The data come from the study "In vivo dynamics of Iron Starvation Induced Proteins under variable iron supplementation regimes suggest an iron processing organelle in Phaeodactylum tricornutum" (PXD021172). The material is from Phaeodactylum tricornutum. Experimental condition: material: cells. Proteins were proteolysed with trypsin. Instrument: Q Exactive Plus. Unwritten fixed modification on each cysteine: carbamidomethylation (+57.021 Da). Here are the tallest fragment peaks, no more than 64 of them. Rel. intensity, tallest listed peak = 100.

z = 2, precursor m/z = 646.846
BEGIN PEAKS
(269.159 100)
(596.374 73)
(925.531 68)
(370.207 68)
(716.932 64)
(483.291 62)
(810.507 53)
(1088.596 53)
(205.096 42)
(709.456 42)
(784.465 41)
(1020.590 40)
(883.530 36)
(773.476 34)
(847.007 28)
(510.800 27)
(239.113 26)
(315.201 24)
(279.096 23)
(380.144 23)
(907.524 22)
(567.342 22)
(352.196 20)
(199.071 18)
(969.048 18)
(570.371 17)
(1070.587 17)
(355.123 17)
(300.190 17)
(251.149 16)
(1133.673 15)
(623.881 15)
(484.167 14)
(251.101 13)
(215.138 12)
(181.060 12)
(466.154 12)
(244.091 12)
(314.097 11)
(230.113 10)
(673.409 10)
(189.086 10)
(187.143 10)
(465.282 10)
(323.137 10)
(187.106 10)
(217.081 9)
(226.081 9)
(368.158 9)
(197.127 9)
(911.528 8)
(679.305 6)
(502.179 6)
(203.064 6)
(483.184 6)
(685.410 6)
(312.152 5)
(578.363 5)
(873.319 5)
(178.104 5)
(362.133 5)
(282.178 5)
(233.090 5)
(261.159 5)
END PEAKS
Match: GFYDTLLLTHL
ID confidence: confident
Modifications: none | Elemental formula: C62H93N13O17 | Calculated monoisotopic mass: 1291.6812 Da | Bonds covered: 8 of 10 | Protein: Ribulose bisphosphate carboxylase large chain (rbcL, Q9TK52) | Protein positions: 347-357 | Organism: Phaeodactylum tricornutum | Precursor neutral mass: 1291.677 Da | Peptide ends: one end was not made by the enzyme
Fragment ions: int(TL-28) (187.143), int(DT-28) (189.086), int(TL-18) (197.127), int(DT-18) (199.071), b2 (205.096), int(TL) (215.138), int(DT) (217.081), int(TH) (239.113), int(YD-28) (251.101), y2-18 (251.149), y2 (269.159), int(YD) (279.096), y3-18 (352.196), int(YDT-18) (362.133), b3 (368.158), y3 (370.207), int(YDT) (380.144), y4-18 (465.282), b4 (483.184), y4 (483.291), y5-18 (578.363), y5 (596.374), b6-18 (679.305), y6 (709.456), y7 (810.507), y8-18 (907.524), y8 (925.531), y9-18 (1070.587), y9 (1088.596)